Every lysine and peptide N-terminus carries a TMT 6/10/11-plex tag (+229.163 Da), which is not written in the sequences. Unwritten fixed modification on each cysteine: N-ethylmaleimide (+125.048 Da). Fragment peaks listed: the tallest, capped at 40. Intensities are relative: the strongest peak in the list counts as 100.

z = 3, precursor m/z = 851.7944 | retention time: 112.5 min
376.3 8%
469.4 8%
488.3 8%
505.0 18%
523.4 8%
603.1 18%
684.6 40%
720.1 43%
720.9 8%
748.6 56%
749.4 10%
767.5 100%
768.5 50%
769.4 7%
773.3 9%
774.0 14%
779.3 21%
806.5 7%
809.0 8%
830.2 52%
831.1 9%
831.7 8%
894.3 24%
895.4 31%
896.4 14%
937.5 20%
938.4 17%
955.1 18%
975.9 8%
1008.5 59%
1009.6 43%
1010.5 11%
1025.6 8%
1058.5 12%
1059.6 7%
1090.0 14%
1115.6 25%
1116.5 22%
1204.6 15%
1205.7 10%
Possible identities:
  YTQALMAPVYAGYQPFFK: 0.99
Molecular formula: C118[13C]8H183N23[15N]2O29S
Calculated mass: 2552.3543 Da
Organism: Mus musculus
Measured neutral mass: 2552.361 Da
Residues whose order the peaks leave open: Y1-L5, P8-V9, P15-F16
Peak annotations:
| m/z | ion |
|---|---|
| 376.3 | y1 |
| 469.4 | b6++ |
| 505.0 | b7++ |
| 523.4 | y2 |
| 603.1 | b9++ |
| 684.6 | b10++ |
| 720.1 | b11++ |
| 748.6 | b12++ |
| 767.5 | y4 |
| 768.5 | y4 iso1 |
| 773.3 | y11++ |
| 806.5 | b5 |
| 809.0 | y12++ |
| 830.2 | b13++ |
| 894.3 | b14++ |
| 895.4 | y5 |
| 896.4 | y5 iso1 |
| 937.5 | b6 |
| 1008.5 | b7 |
| 1009.6 | b7 iso1 |
| 1058.5 | y6 |
| 1059.6 | y6 iso1 |
| 1090.0 | b17++ |
| 1115.6 | y7 |
| 1116.5 | y7 iso1 |
| 1204.6 | b9 |
| 1205.7 | b9 iso1 |

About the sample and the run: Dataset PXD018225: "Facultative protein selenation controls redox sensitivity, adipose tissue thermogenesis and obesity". The material is from Mus musculus. Digested with trypsin. How were the spectra acquired? On LTQ Orbitrap Velos, using CID. Fragment masses are of low resolution, good to about 0.5 m/z.